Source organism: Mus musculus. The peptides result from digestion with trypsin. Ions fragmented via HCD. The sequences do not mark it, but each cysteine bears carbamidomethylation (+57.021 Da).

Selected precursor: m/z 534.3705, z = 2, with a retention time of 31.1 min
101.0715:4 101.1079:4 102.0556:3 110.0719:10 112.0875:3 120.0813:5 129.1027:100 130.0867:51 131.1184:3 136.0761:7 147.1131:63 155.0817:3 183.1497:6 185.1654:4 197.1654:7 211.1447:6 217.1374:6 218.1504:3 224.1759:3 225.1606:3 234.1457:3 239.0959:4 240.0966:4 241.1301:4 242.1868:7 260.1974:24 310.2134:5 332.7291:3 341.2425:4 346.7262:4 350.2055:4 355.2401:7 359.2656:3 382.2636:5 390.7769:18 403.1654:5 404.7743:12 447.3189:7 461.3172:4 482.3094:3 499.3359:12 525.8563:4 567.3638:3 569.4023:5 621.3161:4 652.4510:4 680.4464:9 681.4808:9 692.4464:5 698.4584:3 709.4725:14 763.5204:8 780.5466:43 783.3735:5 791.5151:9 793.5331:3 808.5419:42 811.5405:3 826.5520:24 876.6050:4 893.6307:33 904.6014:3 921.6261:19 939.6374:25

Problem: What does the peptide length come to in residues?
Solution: 9 residues.

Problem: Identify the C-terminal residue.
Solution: Lysine, written K.

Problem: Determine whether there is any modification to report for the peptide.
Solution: No reportable modification.

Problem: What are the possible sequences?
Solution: KLTRPLVLK 99%

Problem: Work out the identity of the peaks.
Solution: 101.11 (a1), 112.09 (immonium R-NH3), 129.10 (y1-H2O), 130.09 (y1-NH3), 147.11 (y1), 183.15 (internal PL-CO), 211.14 (internal PL), 224.18 (b2-H2O), 225.16 (b2-NH3), 242.19 (b2), 260.20 (y2), 310.21 (internal PLV), 346.73 (b6-NH3++), 355.24 (b6++), 359.27 (y3), 404.77 (b7++), 461.32 (b8++), 482.31 (b4-NH3), 499.34 (b4), 525.86 (parent-NH3++), 569.40 (y5), 681.48 (a6), 692.45 (b6-NH3), 709.47 (b6), 780.55 (a7), 791.52 (b7-NH3), 808.54 (b7), 826.55 (y7), 893.63 (a8), 904.60 (b8-NH3), 921.63 (b8), 939.64 (y8)

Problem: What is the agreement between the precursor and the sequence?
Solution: Referenced to the computed m/z of 534.3686, the error is +3.6 ppm.